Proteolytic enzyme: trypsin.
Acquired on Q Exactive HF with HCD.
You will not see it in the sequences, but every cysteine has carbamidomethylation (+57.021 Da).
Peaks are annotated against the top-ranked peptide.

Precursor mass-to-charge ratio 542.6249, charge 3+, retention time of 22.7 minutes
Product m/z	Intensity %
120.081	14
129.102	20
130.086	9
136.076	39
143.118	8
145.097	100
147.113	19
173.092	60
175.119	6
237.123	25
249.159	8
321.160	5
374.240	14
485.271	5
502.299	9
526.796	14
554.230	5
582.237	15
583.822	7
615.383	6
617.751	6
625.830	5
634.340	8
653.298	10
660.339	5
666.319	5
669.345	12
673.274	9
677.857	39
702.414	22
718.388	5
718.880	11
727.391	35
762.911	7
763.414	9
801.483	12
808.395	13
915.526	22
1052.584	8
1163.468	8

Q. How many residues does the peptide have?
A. The peptide is 16 residues long.

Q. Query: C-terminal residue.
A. Lysine, written K.

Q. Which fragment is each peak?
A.
- 147.113: y1
- 374.240: y4
- 502.299: y5
- 615.383: y6
- 702.414: y7
- 801.483: y8
- 915.526: y9
- 1052.584: y10
- 526.796: y10²⁺
- 583.822: y11²⁺
- 634.340: y12²⁺
- 677.857: y13²⁺
- 727.391: y14²⁺
- 762.911: y15²⁺
- 173.092: b2
- 129.102: y1-H2O
- 130.086: y1-NH3
- 485.271: y5-NH3
- 625.830: y12-NH3²⁺
- 669.345: y13-NH3²⁺
- 718.388: y14-H2O²⁺
- 718.880: y14-NH3²⁺
- 145.097: a2
- 763.414: y15²⁺ iso1

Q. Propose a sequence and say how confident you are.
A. TAVSTNHNVSIQGGLK (99%)

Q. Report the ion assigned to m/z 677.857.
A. You are looking at y13²⁺ at m/z 677.857, which corresponds to the last 13 residues (STNHNVSIQGGLK), charge 2+.

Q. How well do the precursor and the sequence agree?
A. Calculation gives m/z 542.6250, hence an error of -0.3 ppm.

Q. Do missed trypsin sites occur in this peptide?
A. No missed sites.